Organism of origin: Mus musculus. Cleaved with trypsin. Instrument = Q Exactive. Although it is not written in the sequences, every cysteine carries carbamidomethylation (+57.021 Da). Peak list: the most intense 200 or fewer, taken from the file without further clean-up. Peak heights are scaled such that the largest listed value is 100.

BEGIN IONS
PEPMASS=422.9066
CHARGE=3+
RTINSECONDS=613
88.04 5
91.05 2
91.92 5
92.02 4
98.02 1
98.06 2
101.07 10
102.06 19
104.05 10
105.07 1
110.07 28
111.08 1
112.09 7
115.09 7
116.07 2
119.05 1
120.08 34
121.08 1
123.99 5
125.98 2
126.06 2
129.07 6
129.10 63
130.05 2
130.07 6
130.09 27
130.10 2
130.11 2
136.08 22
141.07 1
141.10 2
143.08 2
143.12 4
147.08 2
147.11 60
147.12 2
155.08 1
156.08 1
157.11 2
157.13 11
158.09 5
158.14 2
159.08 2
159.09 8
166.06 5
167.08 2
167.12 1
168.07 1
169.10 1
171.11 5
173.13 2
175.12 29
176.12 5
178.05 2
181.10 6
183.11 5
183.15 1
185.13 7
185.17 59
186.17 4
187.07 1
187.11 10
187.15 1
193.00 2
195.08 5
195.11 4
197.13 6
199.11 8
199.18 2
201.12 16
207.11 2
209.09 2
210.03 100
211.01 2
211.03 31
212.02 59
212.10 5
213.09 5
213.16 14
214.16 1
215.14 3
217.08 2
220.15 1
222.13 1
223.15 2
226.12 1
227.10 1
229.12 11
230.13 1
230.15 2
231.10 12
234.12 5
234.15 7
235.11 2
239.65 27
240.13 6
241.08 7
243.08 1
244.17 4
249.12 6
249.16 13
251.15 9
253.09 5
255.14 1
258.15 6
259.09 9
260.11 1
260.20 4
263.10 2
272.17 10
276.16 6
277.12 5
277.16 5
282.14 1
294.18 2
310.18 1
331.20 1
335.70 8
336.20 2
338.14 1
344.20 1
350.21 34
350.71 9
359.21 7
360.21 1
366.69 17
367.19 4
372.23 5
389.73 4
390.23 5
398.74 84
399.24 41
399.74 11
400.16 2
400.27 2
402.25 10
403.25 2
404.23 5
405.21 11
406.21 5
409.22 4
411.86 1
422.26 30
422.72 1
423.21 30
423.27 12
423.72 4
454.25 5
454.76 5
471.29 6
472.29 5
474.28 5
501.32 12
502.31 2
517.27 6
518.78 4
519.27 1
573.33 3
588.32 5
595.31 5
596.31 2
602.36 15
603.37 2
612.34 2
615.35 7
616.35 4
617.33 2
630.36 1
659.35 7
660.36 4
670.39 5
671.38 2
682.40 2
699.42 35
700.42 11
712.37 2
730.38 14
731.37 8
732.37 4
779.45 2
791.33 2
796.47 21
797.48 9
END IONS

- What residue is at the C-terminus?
  That is arginine (R).

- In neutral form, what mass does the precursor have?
  1265.698 Da. Working: subtract the proton mass 1.00728 from the m/z, then multiply by 3.

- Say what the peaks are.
  175.12 y1
272.17 y2
400.27 y3
501.32 y4
602.36 y5
699.42 y6
350.21 y6^2+
796.47 y7
398.74 y7^2+
213.16 b2
157.11 y1-18
158.09 y1-17
255.14 y2-17
682.40 y6-17
779.45 y7-17
389.73 y7-18^2+
454.25 y8-18^2+
518.78 y9-18^2+
185.17 a2
331.20 internal TTK
102.06 immonium E
112.09 immonium R-17
176.12 y1 isotope
186.17 a2 isotope
214.16 b2 isotope
350.71 y6^2+ isotope
399.24 y7^2+ isotope
399.74 y7^2+ 2nd isotope
454.76 y8-18^2+ isotope
519.27 y9-18^2+ isotope
603.37 y5 isotope
700.42 y6 isotope
797.48 y7 isotope

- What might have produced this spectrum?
  LVEEPPTTKPR - 99%